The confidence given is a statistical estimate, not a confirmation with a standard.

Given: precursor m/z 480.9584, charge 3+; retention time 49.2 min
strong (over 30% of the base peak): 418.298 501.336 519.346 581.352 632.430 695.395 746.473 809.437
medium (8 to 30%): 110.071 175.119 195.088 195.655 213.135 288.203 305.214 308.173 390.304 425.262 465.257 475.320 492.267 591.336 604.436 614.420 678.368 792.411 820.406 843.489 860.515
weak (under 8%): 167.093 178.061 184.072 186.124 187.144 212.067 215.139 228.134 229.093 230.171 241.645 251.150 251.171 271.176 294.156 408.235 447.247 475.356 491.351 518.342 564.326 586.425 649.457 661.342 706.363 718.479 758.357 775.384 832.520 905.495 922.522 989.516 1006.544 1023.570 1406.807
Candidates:
1) (tmtpro)-ITLNNVGHLR: 0.99
PTMs: a TMTpro tag on the N-terminus
Chemical formula: C57[13C]7H110N18[15N]2O17
Theoretical neutral mass: 1439.8533 Da
Bond coverage: 9 of 9
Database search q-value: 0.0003
Protein match: G-protein-signaling modulator 1 (Gpsm1, Q9R080)
Location: 576-585
Neutral mass: 1439.853 Da
Assigned peaks:
110.071	Imm-H
167.093	internal GH-CO
175.119	y1
187.144	internal TL-CO
195.088	internal GH
213.135	y3 2+
215.139	internal TL
228.134	internal LN
229.093	internal NN
241.645	y4 2+
251.150	internal HL
271.176	y2-NH3
288.203	y2
294.156	internal VGH
305.214	whole tag
308.173	internal GHL
390.304	a1
408.235	y3-NH3
418.298	b1
425.262	y3
465.257	y4-NH3
491.351	a2
501.336	b2-H2O
519.346	b2
564.326	y5-NH3
581.352	y5
604.436	a3
614.420	b3-H2O
632.430	b3
678.368	y6-NH3
695.395	y6
718.479	a4
746.473	b4
792.411	y7-NH3
809.437	y7
832.520	a5
843.489	b5-NH3
860.515	b5
905.495	y8-NH3
922.522	y8
1006.544	y9-NH3
1023.570	y9

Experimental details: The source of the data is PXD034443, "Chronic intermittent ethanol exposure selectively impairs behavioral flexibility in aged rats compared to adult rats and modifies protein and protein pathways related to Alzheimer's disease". The sample under study is from Rattus norvegicus. Sample details: material: hippocampus; time: aged (70 weeks old at start); tmt mix: ethanol gavage and water gavage rats; fraction: 13. Digestion: trypsin. The peptides were measured on Q Exactive HF.